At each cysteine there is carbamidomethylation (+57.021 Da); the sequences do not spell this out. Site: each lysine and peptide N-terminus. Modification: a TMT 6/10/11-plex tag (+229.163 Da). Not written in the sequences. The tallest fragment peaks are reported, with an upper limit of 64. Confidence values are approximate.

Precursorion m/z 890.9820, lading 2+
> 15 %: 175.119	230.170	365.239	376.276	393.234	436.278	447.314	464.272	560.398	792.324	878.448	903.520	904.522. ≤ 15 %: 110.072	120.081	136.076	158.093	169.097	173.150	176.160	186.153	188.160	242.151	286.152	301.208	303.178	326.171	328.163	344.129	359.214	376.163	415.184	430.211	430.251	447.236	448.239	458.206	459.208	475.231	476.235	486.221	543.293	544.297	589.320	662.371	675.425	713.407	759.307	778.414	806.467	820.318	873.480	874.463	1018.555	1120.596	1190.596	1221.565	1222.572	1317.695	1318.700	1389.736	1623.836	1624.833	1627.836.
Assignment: YAPTTDPMDIAK
Estimated confidence: very high
Modifications: only the fixed ones | Molecular formula: C74[13C]8H131N15[15N]2O24S | Precursor mass error: +0.7 ppm | Share of listed intensity explained: 59% | Bond coverage: 10 of 11 | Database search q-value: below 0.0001 | Order not fixed by the main ion series: P3-T4
Peak labels: Y immonium (136.076), cleaved tag (230.170), internal DPM (344.129), a1 (365.239), y1 (376.276), b1 (393.234), internal PTTD (415.184), a2 (436.278), y2 (447.314), b2 (464.272), y3 (560.398), b4 (662.371), y4 (675.425), y5 (806.467), b6 (878.448), y6 (903.520), y6+i (904.522), y7 (1018.555), b9 (1221.565), y10 (1317.695)

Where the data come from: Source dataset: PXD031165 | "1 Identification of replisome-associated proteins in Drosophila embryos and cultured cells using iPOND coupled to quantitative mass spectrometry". Species sampled: Drosophila melanogaster. Sample details: extract: iPOND streptavidin pull-down of EdU-labelled nascent chromatin; multiplexed conditions: EdU pulse and thymidine chase replicates. Peptides were produced with trypsin as the protease. Peptide fragmentation: HCD.